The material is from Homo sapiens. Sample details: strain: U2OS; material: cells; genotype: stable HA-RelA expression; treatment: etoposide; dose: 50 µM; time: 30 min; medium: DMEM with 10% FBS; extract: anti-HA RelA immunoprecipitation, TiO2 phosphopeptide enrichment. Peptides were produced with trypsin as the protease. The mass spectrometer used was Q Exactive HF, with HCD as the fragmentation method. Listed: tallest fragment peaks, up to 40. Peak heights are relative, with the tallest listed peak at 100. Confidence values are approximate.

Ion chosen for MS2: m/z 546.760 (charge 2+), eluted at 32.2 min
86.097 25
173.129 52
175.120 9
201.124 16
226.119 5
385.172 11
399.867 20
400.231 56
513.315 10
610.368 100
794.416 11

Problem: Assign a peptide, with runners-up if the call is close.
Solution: SLS(ph)DPIPQR, probability 0.98

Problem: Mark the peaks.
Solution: 86.097 [immonium L/I] | 173.129 [a2] | 175.120 [y1] | 201.124 [b2] | 226.119 [PQ internal] | 385.172 [b4-H3PO4] | 400.231 [y3] | 513.315 [y4] | 610.368 [y5] | 794.416 [y7-H3PO4]

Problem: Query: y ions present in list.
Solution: y1, y3, y4 and y5.

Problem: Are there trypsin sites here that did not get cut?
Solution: No missed cleavages.

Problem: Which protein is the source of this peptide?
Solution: Rho guanine nucleotide exchange factor 17 (ARHGEF17, Q96PE2), residues 733 to 741.